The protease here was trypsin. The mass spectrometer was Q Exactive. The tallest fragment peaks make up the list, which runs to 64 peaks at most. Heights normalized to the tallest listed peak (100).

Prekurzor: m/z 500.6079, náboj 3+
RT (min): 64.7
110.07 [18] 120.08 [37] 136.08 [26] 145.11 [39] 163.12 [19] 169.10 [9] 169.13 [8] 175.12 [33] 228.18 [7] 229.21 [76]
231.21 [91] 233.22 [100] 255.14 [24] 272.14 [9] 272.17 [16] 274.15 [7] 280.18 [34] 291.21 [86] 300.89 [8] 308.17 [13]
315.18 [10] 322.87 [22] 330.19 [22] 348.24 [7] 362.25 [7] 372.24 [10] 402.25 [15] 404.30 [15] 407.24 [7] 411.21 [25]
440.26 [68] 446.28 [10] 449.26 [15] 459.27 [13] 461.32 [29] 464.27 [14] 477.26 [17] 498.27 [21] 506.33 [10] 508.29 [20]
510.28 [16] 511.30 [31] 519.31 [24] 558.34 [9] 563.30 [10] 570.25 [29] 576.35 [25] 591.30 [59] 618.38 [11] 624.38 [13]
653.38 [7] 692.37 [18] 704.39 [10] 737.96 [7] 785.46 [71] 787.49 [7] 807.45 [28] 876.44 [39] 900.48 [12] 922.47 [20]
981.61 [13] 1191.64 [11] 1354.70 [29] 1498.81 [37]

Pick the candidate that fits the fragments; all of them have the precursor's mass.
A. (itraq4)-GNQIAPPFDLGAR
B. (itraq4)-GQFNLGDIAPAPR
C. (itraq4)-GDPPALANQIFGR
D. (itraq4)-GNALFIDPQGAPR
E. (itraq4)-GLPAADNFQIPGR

B. The number of matched b and y ions is 1 for A, 10 for B, 1 for C, 2 for D and 1 for E.

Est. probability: 0.99
Fragment matches: 120.08 (imm. F), 145.11 (cleaved tag), 175.12 (y1), 255.14 (y2-NH3), 272.17 (y2), 330.19 (b2), 440.26 (y4), 449.26 (a3), 477.26 (b3), 511.30 (y5), 563.30 (a4), 591.30 (b4), 624.38 (y6), 704.39 (b5), 876.44 (b7)